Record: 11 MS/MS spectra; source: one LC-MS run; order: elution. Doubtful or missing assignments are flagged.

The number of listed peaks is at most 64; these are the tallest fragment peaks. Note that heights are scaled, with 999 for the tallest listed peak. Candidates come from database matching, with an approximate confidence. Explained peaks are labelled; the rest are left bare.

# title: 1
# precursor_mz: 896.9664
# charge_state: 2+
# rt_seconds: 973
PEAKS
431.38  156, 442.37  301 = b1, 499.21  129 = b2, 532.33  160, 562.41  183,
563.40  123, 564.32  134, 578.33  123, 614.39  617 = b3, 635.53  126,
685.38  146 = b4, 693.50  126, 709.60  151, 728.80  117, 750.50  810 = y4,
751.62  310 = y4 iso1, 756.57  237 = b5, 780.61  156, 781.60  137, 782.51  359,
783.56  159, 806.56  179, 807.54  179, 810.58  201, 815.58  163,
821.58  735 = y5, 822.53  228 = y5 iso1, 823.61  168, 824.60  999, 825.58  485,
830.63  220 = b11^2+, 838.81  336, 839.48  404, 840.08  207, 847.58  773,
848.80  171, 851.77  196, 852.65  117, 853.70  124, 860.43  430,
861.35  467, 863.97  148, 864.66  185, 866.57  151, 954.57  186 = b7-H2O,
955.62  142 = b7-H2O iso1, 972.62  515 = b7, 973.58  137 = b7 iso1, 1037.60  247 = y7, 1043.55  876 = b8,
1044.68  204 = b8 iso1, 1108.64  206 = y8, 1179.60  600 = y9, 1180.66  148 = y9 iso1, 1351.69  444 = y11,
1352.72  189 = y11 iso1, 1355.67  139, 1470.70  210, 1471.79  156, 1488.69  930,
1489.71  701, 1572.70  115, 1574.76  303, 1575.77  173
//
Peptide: (itraq8)-HGDAASEAPSK(itraq8)D
Est. probability: 0.99
Precursor error: -1.7 ppm
Explained intensity: 41%
Specificity: one end was not made by the enzyme

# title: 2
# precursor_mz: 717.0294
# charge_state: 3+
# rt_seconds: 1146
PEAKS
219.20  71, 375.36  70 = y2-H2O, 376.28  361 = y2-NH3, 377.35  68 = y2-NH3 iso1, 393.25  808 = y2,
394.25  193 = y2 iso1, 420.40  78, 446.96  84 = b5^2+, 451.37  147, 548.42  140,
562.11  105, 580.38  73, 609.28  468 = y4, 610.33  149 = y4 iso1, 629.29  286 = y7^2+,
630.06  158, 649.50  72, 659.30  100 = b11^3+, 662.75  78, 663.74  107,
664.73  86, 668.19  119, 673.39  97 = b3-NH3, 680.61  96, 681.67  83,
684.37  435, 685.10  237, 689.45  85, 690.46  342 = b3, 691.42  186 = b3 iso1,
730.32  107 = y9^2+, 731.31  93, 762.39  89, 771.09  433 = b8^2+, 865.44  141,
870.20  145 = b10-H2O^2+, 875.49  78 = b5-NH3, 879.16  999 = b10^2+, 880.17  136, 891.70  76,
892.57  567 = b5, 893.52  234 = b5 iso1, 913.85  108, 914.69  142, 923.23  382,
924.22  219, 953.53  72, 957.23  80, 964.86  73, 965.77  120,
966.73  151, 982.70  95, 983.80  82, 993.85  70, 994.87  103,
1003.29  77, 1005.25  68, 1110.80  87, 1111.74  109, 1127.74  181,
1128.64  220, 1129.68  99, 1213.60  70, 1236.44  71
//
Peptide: (itraq8)-NRDSDK(itraq8)TDTDW(diox)R
Est. probability: 0.90
Precursor error: +0.3 ppm
Explained intensity: 52%

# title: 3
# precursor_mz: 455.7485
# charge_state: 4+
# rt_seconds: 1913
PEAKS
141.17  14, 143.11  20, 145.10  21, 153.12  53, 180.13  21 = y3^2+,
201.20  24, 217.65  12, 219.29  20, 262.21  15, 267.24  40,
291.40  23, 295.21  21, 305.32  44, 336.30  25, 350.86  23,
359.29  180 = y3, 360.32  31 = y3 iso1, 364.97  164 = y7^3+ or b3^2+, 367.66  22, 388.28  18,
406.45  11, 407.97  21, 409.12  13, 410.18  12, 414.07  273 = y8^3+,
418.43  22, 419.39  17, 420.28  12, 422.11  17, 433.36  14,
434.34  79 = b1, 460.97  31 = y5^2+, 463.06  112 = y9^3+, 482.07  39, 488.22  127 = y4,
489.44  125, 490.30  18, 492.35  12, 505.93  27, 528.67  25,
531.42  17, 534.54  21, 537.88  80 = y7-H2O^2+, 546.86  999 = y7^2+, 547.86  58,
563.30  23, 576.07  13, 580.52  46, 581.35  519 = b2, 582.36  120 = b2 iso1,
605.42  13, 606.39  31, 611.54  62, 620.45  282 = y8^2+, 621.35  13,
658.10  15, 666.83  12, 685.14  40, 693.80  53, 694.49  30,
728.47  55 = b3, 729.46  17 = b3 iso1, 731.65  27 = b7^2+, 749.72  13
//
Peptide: (itraq8)-EFFN(deam)GK(itraq8)EPSR
Est. probability: 0.98
Precursor error: -4.2 ppm
Explained intensity: 72%

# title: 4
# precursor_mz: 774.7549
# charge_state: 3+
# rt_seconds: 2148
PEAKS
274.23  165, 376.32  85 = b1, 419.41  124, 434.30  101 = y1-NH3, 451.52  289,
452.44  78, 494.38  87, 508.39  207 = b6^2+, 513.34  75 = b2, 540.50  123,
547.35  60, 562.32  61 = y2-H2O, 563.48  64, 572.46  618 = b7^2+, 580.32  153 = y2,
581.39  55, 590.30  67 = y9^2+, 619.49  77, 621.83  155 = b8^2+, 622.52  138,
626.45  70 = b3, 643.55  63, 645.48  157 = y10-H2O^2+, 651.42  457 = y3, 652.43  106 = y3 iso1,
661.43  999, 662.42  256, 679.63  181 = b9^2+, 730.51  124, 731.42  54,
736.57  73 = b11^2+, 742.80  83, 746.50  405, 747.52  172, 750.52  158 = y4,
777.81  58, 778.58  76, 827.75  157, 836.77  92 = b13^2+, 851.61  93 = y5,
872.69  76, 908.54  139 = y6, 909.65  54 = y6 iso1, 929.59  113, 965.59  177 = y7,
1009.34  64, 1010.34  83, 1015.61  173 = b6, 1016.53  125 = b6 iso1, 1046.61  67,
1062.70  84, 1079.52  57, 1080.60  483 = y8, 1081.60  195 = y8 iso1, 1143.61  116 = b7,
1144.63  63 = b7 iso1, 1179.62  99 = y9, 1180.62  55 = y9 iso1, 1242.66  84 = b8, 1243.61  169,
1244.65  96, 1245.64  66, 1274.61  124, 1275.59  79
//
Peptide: (itraq8)-AHLM(ox)EIQVN(deam)GGTVAEK(itraq8)
Est. probability: 0.95
Precursor error: -3.5 ppm
Explained intensity: 49%

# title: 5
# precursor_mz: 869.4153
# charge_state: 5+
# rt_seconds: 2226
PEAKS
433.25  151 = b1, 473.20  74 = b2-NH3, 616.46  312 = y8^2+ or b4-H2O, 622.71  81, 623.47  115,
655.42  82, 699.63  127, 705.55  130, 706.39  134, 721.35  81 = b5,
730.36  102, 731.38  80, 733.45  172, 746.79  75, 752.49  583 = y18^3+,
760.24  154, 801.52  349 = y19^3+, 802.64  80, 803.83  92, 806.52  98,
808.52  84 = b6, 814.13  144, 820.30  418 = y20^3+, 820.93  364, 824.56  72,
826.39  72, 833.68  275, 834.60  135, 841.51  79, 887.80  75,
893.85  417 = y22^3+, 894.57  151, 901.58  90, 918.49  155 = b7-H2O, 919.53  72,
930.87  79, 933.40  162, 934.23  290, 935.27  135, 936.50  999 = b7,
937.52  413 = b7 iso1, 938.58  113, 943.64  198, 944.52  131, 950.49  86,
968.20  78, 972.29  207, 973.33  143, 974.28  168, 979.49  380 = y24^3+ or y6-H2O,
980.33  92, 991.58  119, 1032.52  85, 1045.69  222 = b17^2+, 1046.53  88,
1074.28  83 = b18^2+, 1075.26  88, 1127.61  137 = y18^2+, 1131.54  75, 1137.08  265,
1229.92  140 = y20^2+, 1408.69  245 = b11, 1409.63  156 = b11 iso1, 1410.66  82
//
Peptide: (itraq8)-QGSGSSQPM(ox)EVQEGYGFGTDDPYSSAEPHVSGM(ox)K(itraq8)R
Est. probability: 0.25
Other possibilities: (itraq8)-QGSGSSQP(ox)MEVQEGYGFGTDDPYSSAEPHVSGM(ox)K(itraq8)R (prob. 0.10)

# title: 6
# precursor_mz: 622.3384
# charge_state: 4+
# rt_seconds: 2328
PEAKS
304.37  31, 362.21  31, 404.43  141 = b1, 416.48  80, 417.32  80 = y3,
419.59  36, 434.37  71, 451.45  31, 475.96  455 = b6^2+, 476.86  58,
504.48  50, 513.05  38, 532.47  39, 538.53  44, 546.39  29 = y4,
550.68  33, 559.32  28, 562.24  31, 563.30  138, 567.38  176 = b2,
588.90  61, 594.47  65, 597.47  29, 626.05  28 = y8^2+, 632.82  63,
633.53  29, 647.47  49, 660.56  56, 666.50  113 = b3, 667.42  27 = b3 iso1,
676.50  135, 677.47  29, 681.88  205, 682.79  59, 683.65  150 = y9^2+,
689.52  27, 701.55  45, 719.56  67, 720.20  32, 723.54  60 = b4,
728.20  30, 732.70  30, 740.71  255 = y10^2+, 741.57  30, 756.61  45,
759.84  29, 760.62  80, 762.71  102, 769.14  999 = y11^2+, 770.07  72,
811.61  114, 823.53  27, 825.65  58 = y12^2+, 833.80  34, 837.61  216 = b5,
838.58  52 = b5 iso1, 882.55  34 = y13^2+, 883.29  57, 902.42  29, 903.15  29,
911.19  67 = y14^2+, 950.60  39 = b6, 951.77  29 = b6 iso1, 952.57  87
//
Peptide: (itraq8)-VYVGNLGNN(deam)GNK(itraq8)TELER
Est. probability: 0.55
Other possibilities: (itraq8)-VYVGNLGN(deam)NGNK(itraq8)TELER (prob. 0.35)

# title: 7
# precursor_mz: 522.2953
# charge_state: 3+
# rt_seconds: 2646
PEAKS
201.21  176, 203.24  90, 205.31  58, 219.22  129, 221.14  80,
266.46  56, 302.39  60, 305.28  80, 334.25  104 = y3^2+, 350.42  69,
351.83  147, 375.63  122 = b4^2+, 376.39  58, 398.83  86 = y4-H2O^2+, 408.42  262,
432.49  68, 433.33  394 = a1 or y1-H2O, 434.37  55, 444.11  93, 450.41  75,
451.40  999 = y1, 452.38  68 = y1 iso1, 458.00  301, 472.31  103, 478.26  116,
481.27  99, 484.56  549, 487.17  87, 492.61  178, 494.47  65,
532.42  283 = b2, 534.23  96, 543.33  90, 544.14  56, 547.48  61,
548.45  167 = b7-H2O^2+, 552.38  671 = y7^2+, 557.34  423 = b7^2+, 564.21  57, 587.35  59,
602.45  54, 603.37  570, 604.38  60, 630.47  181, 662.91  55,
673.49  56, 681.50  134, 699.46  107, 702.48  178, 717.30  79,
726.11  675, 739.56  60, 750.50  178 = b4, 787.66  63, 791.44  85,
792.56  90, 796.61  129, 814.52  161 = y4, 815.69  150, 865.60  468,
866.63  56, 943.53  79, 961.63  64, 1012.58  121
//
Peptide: (itraq8)-RAMSFSEK(itraq8) at M+1
Est. probability: 0.85
Other possibilities: (itraq8)-AHPWSETK(itraq8) at M+1 (prob. 0.10)
Explained intensity: 34%

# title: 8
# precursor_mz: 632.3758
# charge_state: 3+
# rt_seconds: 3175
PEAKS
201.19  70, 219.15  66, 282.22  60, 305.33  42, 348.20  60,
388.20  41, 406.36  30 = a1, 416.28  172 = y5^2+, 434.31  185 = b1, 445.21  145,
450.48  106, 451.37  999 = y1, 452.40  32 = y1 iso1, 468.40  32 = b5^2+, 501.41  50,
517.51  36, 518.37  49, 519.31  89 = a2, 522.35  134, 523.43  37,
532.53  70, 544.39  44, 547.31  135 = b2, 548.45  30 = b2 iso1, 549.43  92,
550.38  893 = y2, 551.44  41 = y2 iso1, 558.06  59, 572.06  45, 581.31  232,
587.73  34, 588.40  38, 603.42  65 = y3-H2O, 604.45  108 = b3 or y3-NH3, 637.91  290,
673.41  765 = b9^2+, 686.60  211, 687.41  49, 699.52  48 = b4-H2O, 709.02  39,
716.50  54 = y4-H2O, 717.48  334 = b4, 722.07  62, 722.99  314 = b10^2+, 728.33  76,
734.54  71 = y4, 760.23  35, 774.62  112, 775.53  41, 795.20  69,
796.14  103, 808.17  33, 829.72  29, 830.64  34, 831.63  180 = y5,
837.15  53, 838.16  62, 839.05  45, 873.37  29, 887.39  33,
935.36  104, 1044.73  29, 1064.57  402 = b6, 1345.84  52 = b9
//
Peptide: (itraq8)-ELGIW(diox)EPLAVK(itraq8)
Est. probability: 0.90
Precursor error: +1.6 ppm
Explained intensity: 62%

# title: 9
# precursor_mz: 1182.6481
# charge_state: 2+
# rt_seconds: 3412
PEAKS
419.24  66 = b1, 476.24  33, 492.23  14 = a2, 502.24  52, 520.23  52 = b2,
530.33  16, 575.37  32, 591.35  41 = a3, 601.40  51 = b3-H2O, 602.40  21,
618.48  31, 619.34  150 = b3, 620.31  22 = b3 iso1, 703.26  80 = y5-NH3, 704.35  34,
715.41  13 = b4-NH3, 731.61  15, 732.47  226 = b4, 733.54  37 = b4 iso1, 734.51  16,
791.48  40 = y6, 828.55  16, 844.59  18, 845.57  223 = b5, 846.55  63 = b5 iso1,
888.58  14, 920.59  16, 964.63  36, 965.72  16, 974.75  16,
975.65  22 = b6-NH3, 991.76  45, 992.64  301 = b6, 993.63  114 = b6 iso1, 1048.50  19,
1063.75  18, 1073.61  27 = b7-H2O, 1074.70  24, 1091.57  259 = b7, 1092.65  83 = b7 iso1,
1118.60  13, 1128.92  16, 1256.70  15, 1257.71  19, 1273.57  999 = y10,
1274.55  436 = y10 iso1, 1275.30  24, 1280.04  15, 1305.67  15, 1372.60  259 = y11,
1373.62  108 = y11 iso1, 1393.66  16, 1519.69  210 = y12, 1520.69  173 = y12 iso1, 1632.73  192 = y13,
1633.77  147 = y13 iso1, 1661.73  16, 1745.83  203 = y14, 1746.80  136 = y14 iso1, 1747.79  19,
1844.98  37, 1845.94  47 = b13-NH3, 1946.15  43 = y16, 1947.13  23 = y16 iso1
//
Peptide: (itraq8)-NTVILFVPQQEAW(diox)VVER
Est. probability: 0.85
Precursor error: +1.0 ppm
Explained intensity: 87%

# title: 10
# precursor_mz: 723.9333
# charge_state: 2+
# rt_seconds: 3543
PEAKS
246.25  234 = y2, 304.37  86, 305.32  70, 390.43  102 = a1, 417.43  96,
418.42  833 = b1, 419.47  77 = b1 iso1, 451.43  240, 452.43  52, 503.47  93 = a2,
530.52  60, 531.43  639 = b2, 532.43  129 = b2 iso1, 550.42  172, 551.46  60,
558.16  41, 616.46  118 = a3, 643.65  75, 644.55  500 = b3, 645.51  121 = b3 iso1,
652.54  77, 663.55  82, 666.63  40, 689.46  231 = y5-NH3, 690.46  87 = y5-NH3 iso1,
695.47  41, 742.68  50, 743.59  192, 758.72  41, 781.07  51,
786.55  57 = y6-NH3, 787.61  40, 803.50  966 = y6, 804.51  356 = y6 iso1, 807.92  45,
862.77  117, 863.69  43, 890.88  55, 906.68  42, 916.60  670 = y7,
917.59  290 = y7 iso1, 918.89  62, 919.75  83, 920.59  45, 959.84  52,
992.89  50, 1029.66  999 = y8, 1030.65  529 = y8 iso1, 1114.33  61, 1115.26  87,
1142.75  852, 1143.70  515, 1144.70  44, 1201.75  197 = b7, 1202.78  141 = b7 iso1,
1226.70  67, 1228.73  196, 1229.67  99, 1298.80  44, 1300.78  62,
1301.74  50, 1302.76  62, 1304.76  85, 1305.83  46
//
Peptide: (itraq8)-LLLPW(diox)LEAR
Est. probability: 0.85
Precursor error: -2.0 ppm
Explained intensity: 62%

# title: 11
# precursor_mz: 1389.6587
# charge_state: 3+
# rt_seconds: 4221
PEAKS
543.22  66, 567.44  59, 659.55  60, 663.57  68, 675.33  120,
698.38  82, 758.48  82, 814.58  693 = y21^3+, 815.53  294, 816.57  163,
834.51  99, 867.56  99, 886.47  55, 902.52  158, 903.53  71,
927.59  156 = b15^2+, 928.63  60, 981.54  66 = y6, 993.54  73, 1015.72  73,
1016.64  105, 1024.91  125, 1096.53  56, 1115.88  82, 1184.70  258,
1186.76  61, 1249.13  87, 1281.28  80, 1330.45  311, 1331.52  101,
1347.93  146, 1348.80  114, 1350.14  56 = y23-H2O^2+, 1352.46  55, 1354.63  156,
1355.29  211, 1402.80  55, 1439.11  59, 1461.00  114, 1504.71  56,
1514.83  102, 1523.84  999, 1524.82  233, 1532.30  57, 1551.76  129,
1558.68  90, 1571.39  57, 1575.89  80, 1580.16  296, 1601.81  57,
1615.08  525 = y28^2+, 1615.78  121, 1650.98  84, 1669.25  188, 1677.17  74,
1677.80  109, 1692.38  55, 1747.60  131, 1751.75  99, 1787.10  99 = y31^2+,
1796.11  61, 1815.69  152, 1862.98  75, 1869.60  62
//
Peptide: (itraq8)-M(ox)AAENTVGLDQQFAGLDMNSDNQN(deam)GGVSTESK(itraq8)GR
Est. probability: 0.20
Other possibilities: (itraq8)-M(ox)AAENTVGLDQQFAGLDMNSDN(deam)QNGGVSTESK(itraq8)GR (prob. 0.15)

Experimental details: Taxon: Rattus rattus. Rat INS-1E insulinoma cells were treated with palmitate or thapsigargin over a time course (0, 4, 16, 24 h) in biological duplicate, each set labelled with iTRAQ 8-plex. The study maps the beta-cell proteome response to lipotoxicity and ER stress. Sample conditions: material: INS-1E insulinoma cells; strain: INS-1E. Digest: trypsin. Setup: LTQ Orbitrap Velos, CID. Fragment tolerance: 0.5 m/z.